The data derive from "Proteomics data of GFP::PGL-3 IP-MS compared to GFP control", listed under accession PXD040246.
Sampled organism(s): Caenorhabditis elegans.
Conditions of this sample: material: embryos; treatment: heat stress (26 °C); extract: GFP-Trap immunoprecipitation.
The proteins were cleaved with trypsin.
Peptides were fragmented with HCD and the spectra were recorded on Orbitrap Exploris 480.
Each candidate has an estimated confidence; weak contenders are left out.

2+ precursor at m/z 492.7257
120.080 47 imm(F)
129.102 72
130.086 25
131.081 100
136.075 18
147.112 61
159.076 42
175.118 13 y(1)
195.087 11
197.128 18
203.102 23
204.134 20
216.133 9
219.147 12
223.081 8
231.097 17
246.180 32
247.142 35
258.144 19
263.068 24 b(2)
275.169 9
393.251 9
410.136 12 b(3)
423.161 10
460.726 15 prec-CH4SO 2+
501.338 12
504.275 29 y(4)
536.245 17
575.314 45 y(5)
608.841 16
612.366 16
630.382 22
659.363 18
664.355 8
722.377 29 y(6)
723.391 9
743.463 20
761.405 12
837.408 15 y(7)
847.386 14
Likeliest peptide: M(+15.99)DFASLER
Confidence in the match: confident
Mods: oxidation on M1
Elemental formula: C41H65N11O15S
Monoisotopic mass: 983.4382 Da
Precursor mass error: -1.4 ppm
Share of listed intensity explained: 24%
Bond coverage: 5 of 7
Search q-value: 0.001
Species: Caenorhabditis elegans
Measured neutral mass: 983.437 Da
Order not fixed by the main ion series: S5-E7